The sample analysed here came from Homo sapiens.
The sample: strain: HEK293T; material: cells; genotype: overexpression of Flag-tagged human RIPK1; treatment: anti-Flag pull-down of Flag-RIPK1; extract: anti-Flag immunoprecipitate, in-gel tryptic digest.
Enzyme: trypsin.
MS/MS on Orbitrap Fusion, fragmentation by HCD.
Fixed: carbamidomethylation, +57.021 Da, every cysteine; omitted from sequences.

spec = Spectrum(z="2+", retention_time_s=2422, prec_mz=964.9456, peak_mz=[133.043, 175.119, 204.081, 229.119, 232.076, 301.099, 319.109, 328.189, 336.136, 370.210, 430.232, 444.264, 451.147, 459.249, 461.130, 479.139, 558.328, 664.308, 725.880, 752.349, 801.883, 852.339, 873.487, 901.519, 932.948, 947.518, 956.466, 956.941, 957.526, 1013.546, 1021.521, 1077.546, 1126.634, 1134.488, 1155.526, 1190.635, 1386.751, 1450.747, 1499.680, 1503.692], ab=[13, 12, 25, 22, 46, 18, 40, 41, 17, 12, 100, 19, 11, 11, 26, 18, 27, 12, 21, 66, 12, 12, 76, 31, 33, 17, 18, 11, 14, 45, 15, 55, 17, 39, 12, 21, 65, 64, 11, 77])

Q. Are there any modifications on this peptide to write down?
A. Yes, the following: oxidation on M9.

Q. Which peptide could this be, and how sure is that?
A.
* CASCPYLGM(+15.99)PAFKPGEK, secure

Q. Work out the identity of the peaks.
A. y4 at 430.232; y8 at 873.487; y13-64 at 1386.751; y13 at 1450.747; y10 at 1077.546; b2 at 232.076; y10-64 at 1013.546; b3 at 319.109; p-64^2 at 932.948; y5 at 558.328; b4-18 at 461.130; a2 at 204.081; y11 at 1190.635; y13^2 at 725.880; internal PAFK at 444.264; b4 at 479.139; b3-18 at 301.099; y11-64 at 1126.634; a1 at 133.043; b7 at 852.339; a4 at 451.147

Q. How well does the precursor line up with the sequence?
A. By calculation the m/z is 964.9388, which means an error of +7.0 ppm.

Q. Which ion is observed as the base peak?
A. m/z 430.232 is y4: the last 4 residues (PGEK), charge 1+.